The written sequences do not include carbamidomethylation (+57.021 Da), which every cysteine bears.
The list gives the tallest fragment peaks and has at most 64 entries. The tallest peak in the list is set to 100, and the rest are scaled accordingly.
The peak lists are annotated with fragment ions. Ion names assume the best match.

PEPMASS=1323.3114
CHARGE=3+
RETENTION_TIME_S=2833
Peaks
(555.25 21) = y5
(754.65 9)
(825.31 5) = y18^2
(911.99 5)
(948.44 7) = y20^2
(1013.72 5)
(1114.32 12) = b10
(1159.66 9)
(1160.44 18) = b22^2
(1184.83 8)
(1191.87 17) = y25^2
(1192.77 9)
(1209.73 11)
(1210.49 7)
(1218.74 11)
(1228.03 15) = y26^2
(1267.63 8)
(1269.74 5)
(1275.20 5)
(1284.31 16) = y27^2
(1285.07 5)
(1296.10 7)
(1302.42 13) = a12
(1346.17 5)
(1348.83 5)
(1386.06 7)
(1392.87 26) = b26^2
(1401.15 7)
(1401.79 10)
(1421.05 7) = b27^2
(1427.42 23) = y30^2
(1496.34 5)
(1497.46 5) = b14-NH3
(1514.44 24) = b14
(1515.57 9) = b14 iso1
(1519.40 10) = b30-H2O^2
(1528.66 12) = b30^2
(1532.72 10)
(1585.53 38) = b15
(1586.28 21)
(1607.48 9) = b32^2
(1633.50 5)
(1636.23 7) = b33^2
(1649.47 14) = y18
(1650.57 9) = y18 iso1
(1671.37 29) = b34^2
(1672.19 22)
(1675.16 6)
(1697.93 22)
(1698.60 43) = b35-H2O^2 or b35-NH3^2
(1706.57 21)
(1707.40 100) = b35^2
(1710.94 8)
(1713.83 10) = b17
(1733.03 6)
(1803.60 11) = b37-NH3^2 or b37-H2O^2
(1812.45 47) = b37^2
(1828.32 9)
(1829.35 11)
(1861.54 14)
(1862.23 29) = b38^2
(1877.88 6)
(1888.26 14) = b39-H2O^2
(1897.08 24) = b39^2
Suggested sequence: KAAEESEQQISEALAGADMIFVTCGM(ox)GGGTGTGAAPIVAR 0.90; KAAEESEQQISEALAGADM(ox)IFVTCGMGGGTGTGAAPIVAR 0.10
Modifications: oxidation on M26 | Monoisotopic mass: 3966.8762 Da | Mass error: +9.1 ppm | Intensity explained: 67% | Bonds covered: 17 of 39 | From protein: Cell division protein FtsZ (ftsZ, A0A2T5IR51) | Taxon: Trichococcus patagoniensis | Stretches of unproven order: K1-I10, S11-A13, G16-A17, D18-I20, F21-V22, T23-M26, G28-T30, G31-T32, P36-I37

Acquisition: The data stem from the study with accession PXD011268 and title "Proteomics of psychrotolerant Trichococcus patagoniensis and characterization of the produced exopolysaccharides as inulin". Origin (species): Trichococcus patagoniensis. Conditions of this sample: strain: DSM 18806T; material: cells; treatment: growth at 0 °C; extract: French press lysate, in-gel tryptic digest; fraction: gel slice b. Digested with trypsin. These are CID spectra acquired on LTQ Orbitrap. MS2 resolution: low (0.5 m/z tolerance).